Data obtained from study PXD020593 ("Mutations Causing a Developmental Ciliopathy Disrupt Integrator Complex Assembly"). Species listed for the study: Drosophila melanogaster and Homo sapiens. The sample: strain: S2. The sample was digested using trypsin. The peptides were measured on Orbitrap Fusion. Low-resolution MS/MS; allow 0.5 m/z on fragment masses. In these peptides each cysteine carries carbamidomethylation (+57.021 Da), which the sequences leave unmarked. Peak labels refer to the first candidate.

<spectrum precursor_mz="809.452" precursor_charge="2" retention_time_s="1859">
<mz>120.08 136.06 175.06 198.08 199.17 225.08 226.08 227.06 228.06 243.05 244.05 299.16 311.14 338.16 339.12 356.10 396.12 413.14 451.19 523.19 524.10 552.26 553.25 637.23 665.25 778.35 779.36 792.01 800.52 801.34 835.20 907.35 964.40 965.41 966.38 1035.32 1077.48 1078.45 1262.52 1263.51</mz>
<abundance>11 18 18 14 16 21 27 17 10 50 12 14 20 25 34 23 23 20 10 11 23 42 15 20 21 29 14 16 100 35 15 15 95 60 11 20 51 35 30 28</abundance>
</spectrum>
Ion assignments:
| m/z | ion |
|---|---|
| 175.06 | y1 +R |
| 451.19 | y3 +LY |
| 552.26 | y4 +T |
| 665.25 | y5 +I |
| 778.35 | y6 +L |
| 907.35 | y7 +E |
| 964.40 | y8 +G |
| 1077.48 | y9 +L |
| 1262.52 | y11 +GQ |
| 243.05 | b2 +QN |
| 356.10 | b3 +I |
| 413.14 | b4 +G |
| 225.08 | b2-18 |
| 226.08 | b2-17 |
| 339.12 | b3-17 |
| 396.12 | b4-17 |
| 523.19 | b5-18 |
| 524.10 | b5-17 |
| 637.23 | b6-17 |
| 338.16 | y2 or b3-18 |
| 800.52 | parent-18^2+ |
| 136.06 | immonium Y |
| 553.25 | y4 M+1 |
| 779.36 | y6 M+1 |
| 965.41 | y8 M+1 |
| 1078.45 | y9 M+1 |
| 1263.51 | y11 M+1 |
Top hit: QNIGQLGELITLYR [0.99]
Molecular formula: C72H120N20O22 | Calculated mass: 1616.8886 Da | Matched intensity: 80% | Cleavages seen: 11 of 13 | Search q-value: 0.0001 | Protein match: ATP-dependent DNA helicase II subunit 2 (ku80, L0CQ20) | Location: 607-620 | Organism: Drosophila melanogaster | Neutral mass: 1616.889 Da